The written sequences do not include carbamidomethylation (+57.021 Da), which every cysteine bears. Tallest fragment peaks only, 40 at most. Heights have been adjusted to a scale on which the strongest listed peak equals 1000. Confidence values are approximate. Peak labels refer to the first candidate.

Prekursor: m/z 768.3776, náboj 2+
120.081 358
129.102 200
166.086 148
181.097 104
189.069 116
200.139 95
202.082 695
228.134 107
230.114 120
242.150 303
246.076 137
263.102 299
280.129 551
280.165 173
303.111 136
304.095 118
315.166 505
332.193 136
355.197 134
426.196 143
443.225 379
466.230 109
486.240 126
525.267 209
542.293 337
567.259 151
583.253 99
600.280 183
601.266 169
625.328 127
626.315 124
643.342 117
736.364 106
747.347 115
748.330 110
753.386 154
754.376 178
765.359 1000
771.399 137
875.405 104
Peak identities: y1 166.086; y2 280.129; y5 567.259; y7 765.359; b2 202.082; b3 315.166; b4 443.225; b5 542.293; b6 643.342; b7 771.399; y2-NH3 263.102; y7-H2O 747.347; y7-NH3 748.330; y8-H2O 875.405; b4-NH3 426.196; b5-NH3 525.267; b6-H2O 625.328; b6-NH3 626.315; b7-H2O 753.386; b7-NH3 754.376; int(GM) 189.069; int(NL-CO) 200.139; int(NL) 228.134; int(TQ) 230.114; int(LQ) 242.150; int(GMN) 303.111; int(PTVG) 355.197; int(PTVGM) 486.240; int(PTVGMN) 600.280; imm. F 120.081
Candidates:
1) SNLQVTQPTVGMNF [99%]
Modified residues: none
Chemical formula: C66H106N18O22S
Calculated mass: 1534.7450 Da
Mass error: -2.8 ppm
Intensity explained: 84%
Source protein: Small ribosomal subunit protein eS17 (RPS17, P08708)
Protein's organism: Homo sapiens
Precursor neutral mass: 1534.741 Da

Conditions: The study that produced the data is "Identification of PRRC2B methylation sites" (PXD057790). Species sampled: Homo sapiens. Conditions of this sample: strain: HEK 293T; extract: chymotrypsin digest. Proteolysis was carried out with chymotrypsin. MS instrument: Q Exactive | fragmentation: HCD.